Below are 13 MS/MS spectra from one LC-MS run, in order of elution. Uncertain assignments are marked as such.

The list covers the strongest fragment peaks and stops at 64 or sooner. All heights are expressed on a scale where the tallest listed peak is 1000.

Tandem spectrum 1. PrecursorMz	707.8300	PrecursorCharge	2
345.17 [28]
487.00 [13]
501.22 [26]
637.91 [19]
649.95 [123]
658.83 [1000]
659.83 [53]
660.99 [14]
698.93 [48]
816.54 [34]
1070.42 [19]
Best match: [TMT6plex]-DSLRDES[Phospho]QR, probability 80%; else [TMT6plex]-DS[Phospho]LRDESQR, probability 10%
From protein: Coiled-coil domain-containing protein 43 (Ccdc43, Q9CR29)
Peak labels under the best match:
m/z 658.83: prec-H3PO4 2+
m/z 698.93: prec-H2O 2+
m/z 816.54: b5
m/z 345.17: b1
m/z 501.22: y4-H3PO4
m/z 1070.42: y8

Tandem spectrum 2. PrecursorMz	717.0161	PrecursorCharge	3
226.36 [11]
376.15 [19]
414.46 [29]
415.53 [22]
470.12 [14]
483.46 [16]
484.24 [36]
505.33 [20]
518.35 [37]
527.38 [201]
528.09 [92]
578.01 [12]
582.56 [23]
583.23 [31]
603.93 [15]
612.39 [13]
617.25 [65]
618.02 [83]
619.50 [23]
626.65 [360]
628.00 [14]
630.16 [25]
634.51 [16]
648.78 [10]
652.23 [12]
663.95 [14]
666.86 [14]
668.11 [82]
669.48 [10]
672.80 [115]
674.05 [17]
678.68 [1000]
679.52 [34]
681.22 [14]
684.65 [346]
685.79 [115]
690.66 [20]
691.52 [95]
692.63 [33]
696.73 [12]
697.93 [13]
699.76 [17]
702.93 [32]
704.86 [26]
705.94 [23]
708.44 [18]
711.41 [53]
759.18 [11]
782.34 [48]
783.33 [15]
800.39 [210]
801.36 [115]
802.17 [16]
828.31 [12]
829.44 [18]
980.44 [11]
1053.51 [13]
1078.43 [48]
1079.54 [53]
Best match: [TMT6plex]-GAAGGSST[Phospho]PTPQHGEEK[TMT6plex], probability 60%; else [TMT6plex]-GAAGGSSTPT[Phospho]PQHGEEK[TMT6plex], probability 25%; else [TMT6plex]-GAAGGSS[Phospho]TPTPQHGEEK[TMT6plex], probability 10%
From protein: Leucine zipper putative tumor suppressor 3 (Lzts3, A2AHG0)
Peak labels under the best match:
m/z 626.65: y9 2+
m/z 684.65: prec-H3PO4 3+
m/z 800.39: b8-H3PO4
m/z 527.38: y7 2+
m/z 801.36: b8-H3PO4 iso1
m/z 691.52: y4
m/z 668.11: y10-H3PO4 2+
m/z 1078.43: b10-H2O
m/z 692.63: y4 iso1
m/z 630.16: b6

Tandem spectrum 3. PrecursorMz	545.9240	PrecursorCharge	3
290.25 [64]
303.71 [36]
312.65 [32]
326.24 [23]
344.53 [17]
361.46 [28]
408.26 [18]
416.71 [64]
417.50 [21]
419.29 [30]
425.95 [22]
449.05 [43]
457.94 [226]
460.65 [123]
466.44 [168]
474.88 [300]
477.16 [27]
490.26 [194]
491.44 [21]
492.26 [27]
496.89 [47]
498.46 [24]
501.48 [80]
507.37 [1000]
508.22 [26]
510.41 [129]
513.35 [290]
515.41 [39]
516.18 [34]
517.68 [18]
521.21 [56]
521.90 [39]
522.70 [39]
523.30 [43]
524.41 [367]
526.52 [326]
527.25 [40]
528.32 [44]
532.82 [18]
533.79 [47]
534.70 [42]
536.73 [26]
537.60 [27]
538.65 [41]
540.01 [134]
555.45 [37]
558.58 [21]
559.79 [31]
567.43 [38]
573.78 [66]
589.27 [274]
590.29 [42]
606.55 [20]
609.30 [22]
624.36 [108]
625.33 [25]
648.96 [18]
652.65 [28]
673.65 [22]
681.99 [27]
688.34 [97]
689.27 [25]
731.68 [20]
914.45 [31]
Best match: [TMT6plex]-HTSS[Phospho]PEVVAEDR, probability 90%
Formula: C62[13C]4H108N18[15N]O27P
Backbone bonds with an ion: 7 of 11
From protein: Rho family-interacting cell polarization regulator 1 (Ripor1, Q68FE6)
Stretches of unproven order: H1-S3, P5-E6, D11-R12
Peak labels:
m/z 524.41: b7 2+
m/z 474.88: b6 2+
m/z 513.35: prec-H3PO4 3+
m/z 589.27: y5
m/z 457.94: y8 2+
m/z 490.26: y4
m/z 540.01: prec-H2O 3+
m/z 624.36: b4-H3PO4
m/z 688.34: y6
m/z 290.25: y2
m/z 590.29: y5 iso1
m/z 555.45: b3
m/z 312.65: b4-H3PO4 2+
m/z 914.45: y8
m/z 419.29: y3
m/z 689.27: y6 iso1
m/z 625.33: b4-H3PO4 iso1
m/z 425.95: b6-H3PO4 2+
m/z 491.44: y4 iso1

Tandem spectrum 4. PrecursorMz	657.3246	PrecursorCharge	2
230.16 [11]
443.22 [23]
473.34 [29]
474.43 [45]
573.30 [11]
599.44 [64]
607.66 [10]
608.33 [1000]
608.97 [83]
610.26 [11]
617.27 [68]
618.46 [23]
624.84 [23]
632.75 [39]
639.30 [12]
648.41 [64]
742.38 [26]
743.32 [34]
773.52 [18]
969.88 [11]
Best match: [TMT6plex]-SGS[Phospho]LSNVAGGR, probability 50%; else [TMT6plex]-S[Phospho]GSLSNVAGGR, probability 40%
From protein: Caskin-1 (Caskin1, Q6P9K8)
Peak labels under the best match:
m/z 608.33: prec-H3PO4 2+
m/z 648.41: prec-H2O 2+
m/z 443.22: b3-H3PO4

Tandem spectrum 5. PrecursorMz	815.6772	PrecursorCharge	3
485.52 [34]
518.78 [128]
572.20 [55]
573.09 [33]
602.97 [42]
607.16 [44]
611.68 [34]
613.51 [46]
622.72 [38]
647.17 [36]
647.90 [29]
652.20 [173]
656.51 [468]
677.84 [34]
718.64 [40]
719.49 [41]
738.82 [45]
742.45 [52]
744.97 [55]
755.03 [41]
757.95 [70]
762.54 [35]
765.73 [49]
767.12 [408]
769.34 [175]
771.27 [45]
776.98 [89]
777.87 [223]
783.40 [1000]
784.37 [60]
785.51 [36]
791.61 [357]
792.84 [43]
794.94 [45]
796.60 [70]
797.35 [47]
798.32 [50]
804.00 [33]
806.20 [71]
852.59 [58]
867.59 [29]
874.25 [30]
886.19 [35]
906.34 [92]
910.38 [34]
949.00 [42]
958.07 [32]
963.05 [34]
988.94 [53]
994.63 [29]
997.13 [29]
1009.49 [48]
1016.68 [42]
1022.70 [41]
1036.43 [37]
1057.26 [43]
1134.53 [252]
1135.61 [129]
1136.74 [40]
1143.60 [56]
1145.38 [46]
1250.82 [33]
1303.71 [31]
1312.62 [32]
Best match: [TMT6plex]-LAAGAES[Phospho]PQPASGNS[Phospho]PSEDDR, probability 75%; else [TMT6plex]-LAAGAES[Phospho]PQPASGNSPS[Phospho]EDDR, probability 10%
From protein: Protein kinase C epsilon type (Prkce, P16054)
Peak labels under the best match:
m/z 783.40: prec-H3PO4 3+
m/z 656.51: y12 2+
m/z 1134.53: b9
m/z 652.20: b11 2+
m/z 1135.61: b9 iso1
m/z 518.78: b9-H3PO4 2+
m/z 572.20: y10 2+
m/z 742.45: b6
m/z 613.51: b5

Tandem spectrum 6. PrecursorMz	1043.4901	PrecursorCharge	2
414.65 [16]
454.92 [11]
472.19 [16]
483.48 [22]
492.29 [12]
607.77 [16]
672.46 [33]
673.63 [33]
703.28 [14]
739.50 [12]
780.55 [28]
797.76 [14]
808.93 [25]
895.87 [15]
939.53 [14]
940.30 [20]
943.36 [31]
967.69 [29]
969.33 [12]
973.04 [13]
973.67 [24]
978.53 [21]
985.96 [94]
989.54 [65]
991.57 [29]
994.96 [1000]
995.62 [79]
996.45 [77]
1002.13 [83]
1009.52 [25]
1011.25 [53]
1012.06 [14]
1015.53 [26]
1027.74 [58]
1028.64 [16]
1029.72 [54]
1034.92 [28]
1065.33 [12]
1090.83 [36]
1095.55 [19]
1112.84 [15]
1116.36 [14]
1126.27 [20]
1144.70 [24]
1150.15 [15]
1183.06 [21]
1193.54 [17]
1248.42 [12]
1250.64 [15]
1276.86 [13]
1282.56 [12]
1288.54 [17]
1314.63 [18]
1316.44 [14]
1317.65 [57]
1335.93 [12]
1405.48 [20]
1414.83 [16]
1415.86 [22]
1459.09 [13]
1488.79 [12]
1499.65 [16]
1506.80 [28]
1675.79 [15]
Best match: [TMT6plex]-ALS[Phospho]TDC[Carbamidomethyl]TPSGDLSPLSR, probability 60%; else [TMT6plex]-ALST[Phospho]DC[Carbamidomethyl]TPSGDLSPLSR, probability 20%; else [TMT6plex]-ALSTDC[Carbamidomethyl]TPS[Phospho]GDLSPLSR, probability 10%; else [TMT6plex]-ALSTDC[Carbamidomethyl]T[Phospho]PSGDLSPLSR, probability 5%
From protein: Arf-GAP with GTPase, ANK repeat and PH domain-containing protein 2 (Agap2, Q3UHD9)
Peak labels under the best match:
m/z 994.96: prec-H3PO4 2+
m/z 672.46: y6
m/z 1144.70: b9-H3PO4
m/z 483.48: b3-H3PO4

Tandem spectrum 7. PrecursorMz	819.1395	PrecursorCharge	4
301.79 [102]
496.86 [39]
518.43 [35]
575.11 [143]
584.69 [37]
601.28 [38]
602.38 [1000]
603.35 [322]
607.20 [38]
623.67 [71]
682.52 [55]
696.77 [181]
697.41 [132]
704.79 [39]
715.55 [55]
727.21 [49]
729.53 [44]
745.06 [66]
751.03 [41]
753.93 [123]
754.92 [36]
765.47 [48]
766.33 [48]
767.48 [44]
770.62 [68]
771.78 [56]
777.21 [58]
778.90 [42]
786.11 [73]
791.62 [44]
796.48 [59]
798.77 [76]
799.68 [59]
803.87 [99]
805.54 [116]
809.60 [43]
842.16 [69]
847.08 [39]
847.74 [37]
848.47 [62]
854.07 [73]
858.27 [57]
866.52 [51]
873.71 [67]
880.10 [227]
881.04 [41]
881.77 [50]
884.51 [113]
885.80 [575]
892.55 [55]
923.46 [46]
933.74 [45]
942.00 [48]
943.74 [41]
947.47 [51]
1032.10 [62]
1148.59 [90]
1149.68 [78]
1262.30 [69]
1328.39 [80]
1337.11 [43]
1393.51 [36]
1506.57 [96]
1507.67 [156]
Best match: [TMT6plex]-QSS[Phospho]MDSEGNFNPQPVDTSNITIPEK[TMT6plex], probability 40%; else [TMT6plex]-QS[Phospho]SMDSEGNFNPQPVDTSNITIPEK[TMT6plex], probability 35%; else [TMT6plex]-QSSMDS[Phospho]EGNFNPQPVDTSNITIPEK[TMT6plex], probability 10%
From protein: Ryanodine receptor 2 (Ryr2, E9Q401)
Peak labels under the best match:
m/z 602.38: y3
m/z 603.35: y3 iso1
m/z 696.77: b10 2+
m/z 697.41: y4-H2O
m/z 884.51: y14 2+
m/z 301.79: y3 2+
m/z 1506.57: b11
m/z 858.27: b5
m/z 715.55: y4

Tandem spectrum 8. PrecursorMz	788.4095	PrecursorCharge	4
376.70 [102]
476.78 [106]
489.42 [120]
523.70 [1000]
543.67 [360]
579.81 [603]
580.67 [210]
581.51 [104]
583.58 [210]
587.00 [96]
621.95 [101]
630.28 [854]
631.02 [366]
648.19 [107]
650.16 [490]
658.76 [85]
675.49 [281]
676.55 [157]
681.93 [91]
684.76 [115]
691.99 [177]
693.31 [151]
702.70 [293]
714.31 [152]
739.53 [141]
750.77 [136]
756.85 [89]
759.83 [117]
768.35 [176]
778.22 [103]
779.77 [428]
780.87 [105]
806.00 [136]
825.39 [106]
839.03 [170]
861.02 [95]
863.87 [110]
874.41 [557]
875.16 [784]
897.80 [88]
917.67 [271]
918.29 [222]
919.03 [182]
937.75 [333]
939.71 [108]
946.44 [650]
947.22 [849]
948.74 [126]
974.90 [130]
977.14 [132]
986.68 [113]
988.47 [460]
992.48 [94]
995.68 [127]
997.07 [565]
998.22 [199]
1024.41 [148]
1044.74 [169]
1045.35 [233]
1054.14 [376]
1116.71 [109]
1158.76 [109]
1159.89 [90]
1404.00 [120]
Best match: [TMT6plex]-NMTVEQLLTGSPTS[Phospho]PTVEPEK[TMT6plex]PTR, probability 80%; else [TMT6plex]-NMTVEQLLTGSPT[Phospho]SPTVEPEK[TMT6plex]PTR, probability 5%
From protein: (E3-independent) E2 ubiquitin-conjugating enzyme UBE2O (Ube2o, Q6ZPJ3)
Peak labels under the best match:
m/z 946.44: y15 2+
m/z 579.81: y14-H3PO4 3+ or b8 2+
m/z 997.07: y16 2+
m/z 874.41: y13 2+
m/z 675.49: b4
m/z 918.29: y14 2+
m/z 583.58: y13 3+
m/z 691.99: y10 2+
m/z 676.55: b4 iso1
m/z 750.77: b12 2+ or y19-H3PO4 3+
m/z 1158.76: b8
m/z 1159.89: b8 iso1

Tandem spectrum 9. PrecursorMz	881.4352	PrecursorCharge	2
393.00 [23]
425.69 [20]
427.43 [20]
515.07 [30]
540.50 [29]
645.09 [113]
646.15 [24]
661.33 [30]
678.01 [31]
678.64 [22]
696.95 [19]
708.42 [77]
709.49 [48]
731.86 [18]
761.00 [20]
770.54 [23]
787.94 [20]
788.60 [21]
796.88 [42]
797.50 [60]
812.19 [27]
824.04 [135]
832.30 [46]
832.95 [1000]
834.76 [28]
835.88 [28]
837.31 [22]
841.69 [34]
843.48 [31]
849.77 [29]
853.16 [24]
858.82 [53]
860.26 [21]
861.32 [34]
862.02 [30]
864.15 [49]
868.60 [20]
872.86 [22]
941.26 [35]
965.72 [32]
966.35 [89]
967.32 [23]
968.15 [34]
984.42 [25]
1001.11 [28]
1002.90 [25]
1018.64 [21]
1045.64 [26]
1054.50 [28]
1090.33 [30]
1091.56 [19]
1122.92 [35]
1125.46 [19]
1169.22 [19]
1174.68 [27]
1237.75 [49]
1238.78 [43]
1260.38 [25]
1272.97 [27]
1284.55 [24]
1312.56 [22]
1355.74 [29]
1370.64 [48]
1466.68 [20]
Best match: [TMT6plex]-AGS[Phospho]ISTLDSLDFAR, probability 75%; else [TMT6plex]-AGSIST[Phospho]LDSLDFAR, probability 10%
From protein: RAB11-binding protein RELCH (Relch, Q148V7)
Peak labels under the best match:
m/z 832.95: prec-H3PO4 2+
m/z 708.42: y6
m/z 1237.75: y11
m/z 1238.78: y11 iso1
m/z 841.69: b7-H3PO4
m/z 540.50: b4-H3PO4
m/z 1054.50: b8
m/z 427.43: b3-H3PO4

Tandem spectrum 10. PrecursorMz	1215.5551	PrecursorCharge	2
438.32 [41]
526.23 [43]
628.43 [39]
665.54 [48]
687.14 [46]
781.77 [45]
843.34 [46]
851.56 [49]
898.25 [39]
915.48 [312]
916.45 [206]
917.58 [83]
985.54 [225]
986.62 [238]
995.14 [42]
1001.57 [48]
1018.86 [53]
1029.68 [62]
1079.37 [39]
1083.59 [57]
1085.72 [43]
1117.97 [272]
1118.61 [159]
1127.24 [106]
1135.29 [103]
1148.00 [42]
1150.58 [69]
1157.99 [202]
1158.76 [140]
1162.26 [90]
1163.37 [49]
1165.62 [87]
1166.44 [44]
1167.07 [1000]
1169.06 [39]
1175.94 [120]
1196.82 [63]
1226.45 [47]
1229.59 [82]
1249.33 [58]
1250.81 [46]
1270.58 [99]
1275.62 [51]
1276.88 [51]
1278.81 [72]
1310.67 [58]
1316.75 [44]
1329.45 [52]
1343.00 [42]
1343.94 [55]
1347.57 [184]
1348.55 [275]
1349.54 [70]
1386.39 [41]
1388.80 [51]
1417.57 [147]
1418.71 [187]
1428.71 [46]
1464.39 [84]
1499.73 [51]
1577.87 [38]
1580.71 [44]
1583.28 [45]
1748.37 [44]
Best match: [TMT6plex]-SPFEIIS[Phospho]PPAS[Phospho]PPEMTGQR, probability 60%; else [TMT6plex]-SPFEIIS[Phospho]PPASPPEMT[Phospho]GQR, probability 25%; else [TMT6plex]-S[Phospho]PFEIISPPAS[Phospho]PPEMTGQR, probability 5%
From protein: Microtubule-associated protein 1A (Map1a, Q9QYR6)
Peak labels under the best match:
m/z 915.48: y8
m/z 1348.55: b10
m/z 985.54: b7-H3PO4
m/z 1347.57: y12
m/z 1417.57: b11-H3PO4
m/z 1135.29: y10-H2O
m/z 1349.54: b10 iso1
m/z 1083.59: b7
m/z 1329.45: y12-H2O
m/z 1250.81: b10-H3PO4

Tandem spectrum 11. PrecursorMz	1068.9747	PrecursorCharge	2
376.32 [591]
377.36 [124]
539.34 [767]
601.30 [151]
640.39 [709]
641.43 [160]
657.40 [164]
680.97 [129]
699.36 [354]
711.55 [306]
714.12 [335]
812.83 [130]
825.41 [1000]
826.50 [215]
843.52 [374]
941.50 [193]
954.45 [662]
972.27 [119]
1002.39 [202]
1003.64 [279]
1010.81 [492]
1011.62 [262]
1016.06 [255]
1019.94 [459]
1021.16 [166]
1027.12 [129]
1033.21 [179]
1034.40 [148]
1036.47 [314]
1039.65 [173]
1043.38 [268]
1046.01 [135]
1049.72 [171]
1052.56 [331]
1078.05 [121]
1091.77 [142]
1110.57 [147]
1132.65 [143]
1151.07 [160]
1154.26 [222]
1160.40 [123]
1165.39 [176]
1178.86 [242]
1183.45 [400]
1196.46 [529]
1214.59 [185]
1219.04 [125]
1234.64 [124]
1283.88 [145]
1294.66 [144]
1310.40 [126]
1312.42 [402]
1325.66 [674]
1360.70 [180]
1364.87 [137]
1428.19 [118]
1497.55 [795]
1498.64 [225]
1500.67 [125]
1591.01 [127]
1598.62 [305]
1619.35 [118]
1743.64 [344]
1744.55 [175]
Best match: [Acetyl]-GS[Phospho]TDTDIEELENATYK[TMT6plex], probability 55%; else [Acetyl]-GST[Phospho]DTDIEELENATYK[TMT6plex], probability 30%; else [Acetyl]-GSTDT[Phospho]DIEELENATYK[TMT6plex], probability 10%
From protein: Dual specificity calcium/calmodulin-dependent 3',5'-cyclic nucleotide phosphodiesterase 1A (Pde1a, Q61481)
Peak labels under the best match:
m/z 825.41: y5
m/z 1497.55: b13
m/z 539.34: y2
m/z 640.39: y3
m/z 1325.66: y9
m/z 954.45: y6
m/z 376.32: y1
m/z 1196.46: y8
m/z 1019.94: prec-H3PO4 2+
m/z 1312.42: b11
m/z 1183.45: b10
m/z 699.36: b6
m/z 1743.64: b15-H2O
m/z 711.55: y4
m/z 1598.62: b14
m/z 1498.64: b13 iso1
m/z 826.50: y5 iso1
m/z 1214.59: b11-H3PO4
m/z 1165.39: b10-H2O
m/z 1744.55: b15-H2O iso1
m/z 641.43: y3 iso1
m/z 601.30: b6-H3PO4
m/z 1500.67: b14-H3PO4
m/z 377.36: y1 iso1

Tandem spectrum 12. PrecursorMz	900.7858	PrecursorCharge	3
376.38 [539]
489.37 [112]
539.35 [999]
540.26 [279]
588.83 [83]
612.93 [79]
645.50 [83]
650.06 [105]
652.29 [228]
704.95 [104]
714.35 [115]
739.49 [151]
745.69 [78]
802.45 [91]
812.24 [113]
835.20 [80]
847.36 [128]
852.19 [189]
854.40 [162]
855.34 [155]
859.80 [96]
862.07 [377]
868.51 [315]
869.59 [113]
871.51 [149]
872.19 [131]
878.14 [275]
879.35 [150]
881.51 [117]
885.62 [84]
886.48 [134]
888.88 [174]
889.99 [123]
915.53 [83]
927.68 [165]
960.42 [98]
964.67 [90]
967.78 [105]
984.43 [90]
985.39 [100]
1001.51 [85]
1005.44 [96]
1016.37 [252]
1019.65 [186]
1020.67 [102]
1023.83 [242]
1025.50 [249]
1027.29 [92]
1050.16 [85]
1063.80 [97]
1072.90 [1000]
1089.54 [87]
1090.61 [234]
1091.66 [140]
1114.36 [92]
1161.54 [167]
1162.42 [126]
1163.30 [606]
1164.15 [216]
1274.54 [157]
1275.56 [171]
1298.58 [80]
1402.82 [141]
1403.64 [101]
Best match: [TMT6plex]-SLSTY[Phospho]SAAALQSDLEDSLYK[TMT6plex], probability 35%; else [TMT6plex]-SLSTYS[Phospho]AAALQSDLEDSLYK[TMT6plex], probability 25%; else [TMT6plex]-SLS[Phospho]TYSAAALQSDLEDSLYK[TMT6plex], probability 20%; else [TMT6plex]-SLST[Phospho]YSAAALQSDLEDSLYK[TMT6plex], probability 10%
From protein: SRC kinase signaling inhibitor 1 (Srcin1, A0A571BG39)
Peak labels under the best match:
m/z 1072.90: b18-H2O 2+
m/z 539.35: y2
m/z 1163.30: b19 2+
m/z 376.38: y1
m/z 540.26: y2 iso1
m/z 1090.61: b8
m/z 652.29: y3
m/z 1019.65: b7
m/z 1161.54: b9
m/z 854.40: y5
m/z 1274.54: b10
m/z 739.49: y4
m/z 1402.82: b11
m/z 1091.66: b8 iso1
m/z 1162.42: b9 iso1
m/z 714.35: y10 2+
m/z 489.37: a3
m/z 650.06: y9 2+
m/z 1020.67: b7 iso1
m/z 1403.64: b11 iso1
m/z 859.80: b14 2+
m/z 1001.51: b7-H2O
m/z 1298.58: y9
m/z 745.69: b12 2+

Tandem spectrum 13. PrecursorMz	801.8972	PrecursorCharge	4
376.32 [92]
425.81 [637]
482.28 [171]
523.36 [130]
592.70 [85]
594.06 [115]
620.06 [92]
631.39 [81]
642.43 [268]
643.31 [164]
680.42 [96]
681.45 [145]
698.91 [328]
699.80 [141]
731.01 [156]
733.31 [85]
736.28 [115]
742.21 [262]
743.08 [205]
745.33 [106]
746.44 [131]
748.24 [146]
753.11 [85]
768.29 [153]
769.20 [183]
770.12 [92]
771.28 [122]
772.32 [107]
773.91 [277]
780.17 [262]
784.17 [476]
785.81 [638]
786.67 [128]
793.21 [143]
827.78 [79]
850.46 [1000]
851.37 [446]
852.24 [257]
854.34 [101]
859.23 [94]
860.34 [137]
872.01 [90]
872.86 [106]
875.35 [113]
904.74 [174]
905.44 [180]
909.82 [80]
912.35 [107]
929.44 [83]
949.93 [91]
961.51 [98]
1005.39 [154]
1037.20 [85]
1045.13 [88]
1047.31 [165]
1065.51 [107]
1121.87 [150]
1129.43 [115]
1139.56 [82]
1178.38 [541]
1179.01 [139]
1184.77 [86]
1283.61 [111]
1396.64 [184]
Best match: [TMT6plex]-TIS[Phospho]EDSIEVLSTC[Carbamidomethyl]PSEALIPDDFK[TMT6plex], probability 40%; else [TMT6plex]-TISEDS[Phospho]IEVLSTC[Carbamidomethyl]PSEALIPDDFK[TMT6plex], probability 40%; else [TMT6plex]-T[Phospho]ISEDSIEVLSTC[Carbamidomethyl]PSEALIPDDFK[TMT6plex], probability 10%
From protein: Guanine nucleotide exchange protein SMCR8 (Smcr8, Q3UMB5)
Peak labels under the best match:
m/z 850.46: y5
m/z 425.81: y5 2+
m/z 1178.38: b19 2+
m/z 784.17: b12-H2O 2+
m/z 851.37: y5 iso1
m/z 698.91: b10 2+
m/z 642.43: b4-H3PO4 or b9 2+
m/z 1396.64: b10
m/z 905.44: y14 2+
m/z 731.01: y11 2+
m/z 1121.87: b18 2+
m/z 793.21: b12 2+
m/z 523.36: y2
m/z 1283.61: b9
m/z 872.86: b13 2+ or b14-H3PO4 2+
m/z 961.51: y15 2+
m/z 376.32: y1

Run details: Taxon: Mus musculus. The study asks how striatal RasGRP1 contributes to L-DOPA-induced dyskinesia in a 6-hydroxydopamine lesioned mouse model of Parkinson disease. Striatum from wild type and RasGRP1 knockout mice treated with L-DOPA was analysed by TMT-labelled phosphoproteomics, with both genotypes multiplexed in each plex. Sample conditions: material: striatum; treatment: L-DOPA; extract: phosphopeptide enrichment (Fe-NTA). Proteolysis: trypsin. Measured on Orbitrap Fusion (CID). Fragment tolerance: 0.5 m/z.